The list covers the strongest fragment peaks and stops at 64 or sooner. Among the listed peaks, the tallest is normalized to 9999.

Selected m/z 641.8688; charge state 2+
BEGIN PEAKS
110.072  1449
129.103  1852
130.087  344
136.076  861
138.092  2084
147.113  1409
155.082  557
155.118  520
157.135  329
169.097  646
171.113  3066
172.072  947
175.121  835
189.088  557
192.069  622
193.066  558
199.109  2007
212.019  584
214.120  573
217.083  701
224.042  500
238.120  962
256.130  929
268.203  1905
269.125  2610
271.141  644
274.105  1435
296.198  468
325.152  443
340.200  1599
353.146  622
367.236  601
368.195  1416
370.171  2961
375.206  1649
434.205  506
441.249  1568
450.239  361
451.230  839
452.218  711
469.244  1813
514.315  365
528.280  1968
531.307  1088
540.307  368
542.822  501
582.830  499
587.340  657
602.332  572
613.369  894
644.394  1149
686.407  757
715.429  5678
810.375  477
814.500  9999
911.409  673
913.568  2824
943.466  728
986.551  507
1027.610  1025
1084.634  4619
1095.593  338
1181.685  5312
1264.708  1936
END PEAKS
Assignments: 129.103 y1-H2O, 130.087 y1-NH3, 147.113 y1, 155.082 int. PG, 171.113 a2, 172.072 int. GN, 199.109 b2, 214.120 int. NV, 238.120 b3-H2O, 256.130 b3, 269.125 int. PGN, 271.141 int. GNV, 353.146 b4-NH3, 368.195 int. PGNV, 370.171 b4, 375.206 y3, 441.249 a5, 451.230 b5-H2O, 452.218 b5-NH3, 469.244 b5, 514.315 y9++, 531.307 y4, 542.822 y10++, 582.830 y11-NH3++, 644.394 y5, 715.429 y6, 814.500 y7, 913.568 y8, 1027.610 y9, 1084.634 y10, 1181.685 y11
Best match: TPGNVVALRPMK
Chance of being right: 99%
Molecular formula: C56H99N17O15S | Theoretical neutral mass: 1281.7227 Da | Taxon: Bacillus subtilis | Observed mass: 1281.723 Da

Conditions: This sample is of Bacillus subtilis subsp. subtilis str. 168 origin. Proteins were subjected to digestion with trypsin. MS used: Q Exactive.